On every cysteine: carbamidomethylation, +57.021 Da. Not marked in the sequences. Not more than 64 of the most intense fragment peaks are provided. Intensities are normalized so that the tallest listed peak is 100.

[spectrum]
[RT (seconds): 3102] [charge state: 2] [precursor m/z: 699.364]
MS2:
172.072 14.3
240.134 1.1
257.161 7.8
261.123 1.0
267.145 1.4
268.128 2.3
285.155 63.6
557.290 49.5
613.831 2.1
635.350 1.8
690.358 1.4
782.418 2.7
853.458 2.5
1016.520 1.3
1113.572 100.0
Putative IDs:
- NGIPYAFAFELR - 99%
Bond coverage: 6 of 11; Observed mass: 1396.713 Da; Residues whose order the peaks leave open: N1-G2, A8-R12
Peak annotations:
- 1113.572: y9
- 285.155: b3
- 557.290: y9++
- 172.072: b2
- 257.161: a3
- 782.418: y6
- 853.458: y7
- 268.128: b3-NH3
- 613.831: y10++
- 635.350: y5
- 690.358: p-H2O++
- 267.145: b3-H2O
- 1016.520: y8
- 261.123: internal-PY

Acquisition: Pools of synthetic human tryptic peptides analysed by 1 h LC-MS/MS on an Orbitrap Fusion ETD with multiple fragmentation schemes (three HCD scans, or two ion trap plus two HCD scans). These are HCD spectra. Material: synthetic peptides.